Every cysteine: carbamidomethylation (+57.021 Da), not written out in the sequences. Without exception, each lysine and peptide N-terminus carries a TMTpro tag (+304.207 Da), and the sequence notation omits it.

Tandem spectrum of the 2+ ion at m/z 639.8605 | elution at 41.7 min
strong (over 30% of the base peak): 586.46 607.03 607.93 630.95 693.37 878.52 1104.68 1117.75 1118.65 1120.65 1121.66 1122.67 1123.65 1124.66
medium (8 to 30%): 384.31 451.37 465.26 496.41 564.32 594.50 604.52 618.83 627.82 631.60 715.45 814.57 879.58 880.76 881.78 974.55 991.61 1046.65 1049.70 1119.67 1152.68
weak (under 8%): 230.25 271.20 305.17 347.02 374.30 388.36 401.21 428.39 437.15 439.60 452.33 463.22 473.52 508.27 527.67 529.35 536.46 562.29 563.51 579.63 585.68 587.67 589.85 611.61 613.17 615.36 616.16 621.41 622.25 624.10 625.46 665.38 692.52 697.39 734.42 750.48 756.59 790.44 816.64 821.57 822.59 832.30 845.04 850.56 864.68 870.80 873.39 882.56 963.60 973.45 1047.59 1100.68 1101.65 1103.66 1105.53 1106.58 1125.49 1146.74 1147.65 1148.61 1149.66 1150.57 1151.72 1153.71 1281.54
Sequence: CVEGQLLR, confident, 99%
Modifications: only the fixed ones; Matched intensity: 31%; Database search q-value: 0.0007; Protein match: Pseudouridylate synthase 7 homolog (PUS7, Q96PZ0); Location: 443-450; Taxon: Homo sapiens; Order not shown by the fragments: none
Annotation:
ion	m/z
y2-NH3	271.20
y3-NH3	384.31
b1	465.26
y4	529.35
a2	536.46
b2	564.32
y5	586.46
p-H2O²⁺	630.95
a3	665.38
b3	693.37
y6-H2O	697.39
y6	715.45
b4	750.48
y7	814.57
b5	878.52
b5+i	879.58
a6	963.60
b6-NH3	974.55
b6	991.61
b7	1104.68
b7+i	1105.53

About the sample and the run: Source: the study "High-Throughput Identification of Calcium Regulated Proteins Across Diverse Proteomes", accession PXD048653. Sample origin: Homo sapiens. Conditions of this sample: strain: HEK293T; material: cell lysate, soluble fraction after heating; treatment: thermal gradient 42-62 °C (PISA); fraction: 2. The digest was prepared with trypsin. Data were collected with CID fragmentation on Orbitrap Eclipse. Fragment m/z values are accurate only to about 0.5.